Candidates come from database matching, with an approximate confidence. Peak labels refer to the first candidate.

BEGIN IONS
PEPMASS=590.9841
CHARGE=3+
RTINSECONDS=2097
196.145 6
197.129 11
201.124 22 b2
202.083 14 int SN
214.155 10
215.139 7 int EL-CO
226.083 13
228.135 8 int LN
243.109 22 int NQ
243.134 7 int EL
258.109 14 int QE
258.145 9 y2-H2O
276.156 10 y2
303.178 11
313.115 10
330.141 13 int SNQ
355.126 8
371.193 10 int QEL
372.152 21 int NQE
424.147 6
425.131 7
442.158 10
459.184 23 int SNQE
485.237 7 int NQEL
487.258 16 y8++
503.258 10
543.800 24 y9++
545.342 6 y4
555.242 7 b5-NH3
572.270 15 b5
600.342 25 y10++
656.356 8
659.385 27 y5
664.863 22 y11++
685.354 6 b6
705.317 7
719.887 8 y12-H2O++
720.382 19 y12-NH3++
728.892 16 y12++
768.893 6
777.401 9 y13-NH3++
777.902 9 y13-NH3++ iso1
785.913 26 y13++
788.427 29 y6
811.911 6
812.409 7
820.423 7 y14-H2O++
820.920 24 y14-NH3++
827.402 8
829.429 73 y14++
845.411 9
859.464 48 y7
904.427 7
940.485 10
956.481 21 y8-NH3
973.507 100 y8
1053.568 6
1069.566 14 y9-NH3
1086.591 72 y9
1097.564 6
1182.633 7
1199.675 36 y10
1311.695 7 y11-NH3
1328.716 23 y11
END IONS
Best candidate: ISNQELLNAENRIEK, confident, 99%
Elemental formula: C74H127N23O27; Precursor error: +1.9 ppm; Explained intensity: 82%; Backbone bonds with an ion: 12 of 14; Organism: Chlorobaculum tepidum; Neutral mass: 1769.930 Da; Residues the ladder does not order: R12-I13, E14-K15

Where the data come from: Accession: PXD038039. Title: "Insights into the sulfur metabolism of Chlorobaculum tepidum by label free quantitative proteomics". Organism: Chlorobaculum tepidum TLS. Sample details: material: extracellular sulfur globules; time: 40 hours post incubation. enzyme=trypsin. The data were collected using HCD fragmentation.